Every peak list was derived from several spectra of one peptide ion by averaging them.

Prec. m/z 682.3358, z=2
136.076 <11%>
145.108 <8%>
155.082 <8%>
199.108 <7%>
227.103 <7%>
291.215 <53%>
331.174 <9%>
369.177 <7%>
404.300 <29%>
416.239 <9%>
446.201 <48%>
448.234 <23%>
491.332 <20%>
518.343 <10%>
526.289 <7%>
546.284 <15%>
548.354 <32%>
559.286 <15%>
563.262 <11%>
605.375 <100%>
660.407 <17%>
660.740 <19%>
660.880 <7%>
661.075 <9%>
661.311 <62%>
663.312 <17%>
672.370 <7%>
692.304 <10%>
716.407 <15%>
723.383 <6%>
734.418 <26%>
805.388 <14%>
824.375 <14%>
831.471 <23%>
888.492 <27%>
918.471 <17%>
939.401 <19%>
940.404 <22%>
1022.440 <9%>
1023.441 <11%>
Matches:
1) (+144.10)-ADDILEDC(+57.02)IR [secure]
Chemical formula: C53[13C]3H94N15[15N]O21S
Explained intensity: 21%
Residues the ladder does not order: A1-D2, C8-R10
Fragment annotation:
136.076 <11%> [n/a]
145.108 <8%> [whole tag]
155.082 <8%> [n/a]
199.108 <7%> [n/a]
227.103 <7%> [n/a]
291.215 <53%> [n/a]
331.174 <9%> [b2]
369.177 <7%> [n/a]
404.300 <29%> [n/a]
416.239 <9%> [n/a]
446.201 <48%> [b3]
448.234 <23%> [y3]
491.332 <20%> [n/a]
518.343 <10%> [n/a]
526.289 <7%> [n/a]
546.284 <15%> [n/a]
548.354 <32%> [n/a]
559.286 <15%> [b4]
563.262 <11%> [y4]
605.375 <100%> [n/a]
660.407 <17%> [n/a]
660.740 <19%> [n/a]
660.880 <7%> [n/a]
661.075 <9%> [n/a]
661.311 <62%> [n/a]
663.312 <17%> [n/a]
672.370 <7%> [b5]
692.304 <10%> [y5]
716.407 <15%> [n/a]
723.383 <6%> [n/a]
734.418 <26%> [n/a]
805.388 <14%> [y6]
824.375 <14%> [n/a]
831.471 <23%> [n/a]
888.492 <27%> [n/a]
918.471 <17%> [y7]
939.401 <19%> [n/a]
940.404 <22%> [n/a]
1022.440 <9%> [n/a]
1023.441 <11%> [n/a]

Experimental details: The specimen is from Plasmodium falciparum. These are HCD spectra.